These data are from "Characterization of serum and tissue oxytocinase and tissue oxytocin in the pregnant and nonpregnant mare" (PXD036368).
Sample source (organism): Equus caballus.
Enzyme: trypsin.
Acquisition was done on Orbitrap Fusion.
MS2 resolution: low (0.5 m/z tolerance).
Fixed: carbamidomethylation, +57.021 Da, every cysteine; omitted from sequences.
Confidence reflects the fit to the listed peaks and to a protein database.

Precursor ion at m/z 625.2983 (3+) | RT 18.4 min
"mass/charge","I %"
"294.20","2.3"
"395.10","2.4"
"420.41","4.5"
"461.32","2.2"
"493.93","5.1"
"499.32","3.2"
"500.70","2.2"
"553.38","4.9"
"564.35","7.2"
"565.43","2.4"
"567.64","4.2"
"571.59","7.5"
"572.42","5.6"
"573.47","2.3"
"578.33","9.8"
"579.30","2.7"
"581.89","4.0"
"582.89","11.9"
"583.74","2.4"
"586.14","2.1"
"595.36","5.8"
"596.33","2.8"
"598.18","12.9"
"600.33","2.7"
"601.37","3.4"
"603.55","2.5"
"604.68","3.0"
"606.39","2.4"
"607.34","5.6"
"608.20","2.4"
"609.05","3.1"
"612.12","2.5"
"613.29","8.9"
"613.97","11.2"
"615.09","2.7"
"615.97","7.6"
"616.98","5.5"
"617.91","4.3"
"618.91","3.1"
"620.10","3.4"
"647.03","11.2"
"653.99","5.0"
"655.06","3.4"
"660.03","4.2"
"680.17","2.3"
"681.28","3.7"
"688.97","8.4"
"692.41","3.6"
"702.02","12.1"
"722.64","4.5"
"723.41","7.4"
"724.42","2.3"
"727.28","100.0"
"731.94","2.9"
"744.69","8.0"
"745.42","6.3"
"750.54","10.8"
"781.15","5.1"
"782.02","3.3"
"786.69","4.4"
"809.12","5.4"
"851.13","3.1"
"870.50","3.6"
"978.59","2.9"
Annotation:
* 294.20 = y2+
* 595.36 = y5+
* 723.41 = y6+
* 870.50 = y7+
* 582.89 = y9++
* 647.03 = y10++
* 578.33 = y5-NH3+
* 579.30 = y5-NH3+ isotope
* 596.33 = y5+ isotope
* 724.42 = y6+ isotope
Best match: EQKPVQM[Oxidation]M[Oxidation]FQEATFK
Confidence in the match: 0.99
Lower-ranked matches: nothing close
PTMs: oxidation on M7 and oxidation on M8
Formula: C82H128N20O26S2
Precursor error: -1.0 ppm
Explained intensity: 15%
Organism: Equus caballus